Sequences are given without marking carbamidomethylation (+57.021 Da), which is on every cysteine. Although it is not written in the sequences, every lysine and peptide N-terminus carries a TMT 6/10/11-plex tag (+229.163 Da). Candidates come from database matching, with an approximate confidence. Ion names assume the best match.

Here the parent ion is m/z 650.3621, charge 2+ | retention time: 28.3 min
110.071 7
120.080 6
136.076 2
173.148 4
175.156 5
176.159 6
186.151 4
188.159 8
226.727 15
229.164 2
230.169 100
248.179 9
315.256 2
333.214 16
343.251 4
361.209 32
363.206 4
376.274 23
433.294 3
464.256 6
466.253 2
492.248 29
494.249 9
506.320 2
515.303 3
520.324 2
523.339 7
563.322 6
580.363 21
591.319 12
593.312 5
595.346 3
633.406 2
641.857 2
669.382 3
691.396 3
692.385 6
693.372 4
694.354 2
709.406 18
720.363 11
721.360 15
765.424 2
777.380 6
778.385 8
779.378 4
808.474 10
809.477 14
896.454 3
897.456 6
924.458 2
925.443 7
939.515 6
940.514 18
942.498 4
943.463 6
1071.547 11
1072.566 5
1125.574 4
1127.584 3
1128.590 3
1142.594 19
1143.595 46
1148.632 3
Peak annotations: [(376.274, "y1 +K"), (523.339, "y2 +F"), (580.363, "y3 +G"), (709.406, "y4 +E"), (808.474, "y5 +V"), (939.515, "y6 +M"), (361.209, "b1 +M"), (492.248, "b2 +M"), (591.319, "b3 +V"), (720.363, "b4 +E"), (777.380, "b5 +G"), (924.458, "b6 +F"), (506.320, "y2-NH3"), (691.396, "y4-H2O"), (692.385, "y4-NH3"), (333.214, "a1"), (464.256, "a2"), (563.322, "a3"), (896.454, "a6"), (120.080, "imm F"), (230.169, "whole tag")]
Proposed peptide: MMVEGFK - 0.99
Chemical formula: C53[13C]8H100N10[15N]2O14S2
Monoisotopic mass: 1298.7132 Da
Error: -2.8 ppm
Intensity explained: 53%
Backbone bonds with an ion: 6 of 6
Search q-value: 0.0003
Neutral mass: 1298.710 Da
Order not shown by the fragments: none

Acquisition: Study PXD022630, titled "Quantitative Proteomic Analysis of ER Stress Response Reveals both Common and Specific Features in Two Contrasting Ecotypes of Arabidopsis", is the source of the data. This one is from Arabidopsis thaliana. The peptides come from proteins digested with trypsin. Acquisition: HCD on Q Exactive.